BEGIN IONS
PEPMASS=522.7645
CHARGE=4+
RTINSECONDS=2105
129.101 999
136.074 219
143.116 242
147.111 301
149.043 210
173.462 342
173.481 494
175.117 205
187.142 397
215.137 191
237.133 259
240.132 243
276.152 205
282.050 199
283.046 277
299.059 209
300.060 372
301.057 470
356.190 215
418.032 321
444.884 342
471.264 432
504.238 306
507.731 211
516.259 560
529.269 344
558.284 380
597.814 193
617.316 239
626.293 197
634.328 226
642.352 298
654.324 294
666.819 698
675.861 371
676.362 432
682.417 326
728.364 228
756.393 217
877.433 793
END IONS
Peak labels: y7 877.43, y11++ 666.82, b4 529.27, y11+++ 444.88, y4 504.24, b5 642.35, y5 617.32, immonium Y 136.07, b6 756.39, y1 175.12
Match: KREDINPDDKPYIEEAR, 90%
Elemental formula: C89H142N26O32 | Monoisotopic mass: 2087.0283 Da | Intensity explained: 27% | Bonds covered: 7 of 16 | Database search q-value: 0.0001 | Residues whose order the peaks leave open: K1-D4, P7-K10, P11-Y12, E14-A16

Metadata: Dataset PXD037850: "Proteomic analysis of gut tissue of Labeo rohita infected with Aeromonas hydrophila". Origin (species): Labeo rohita. Recorded for this sample: material: intestine tissue; treatment: vehicle (PBS injection); time: 48 hours post infection. The protein sample was treated with trypsin for digestion. Spectra from Orbitrap Fusion, fragmentation method HCD.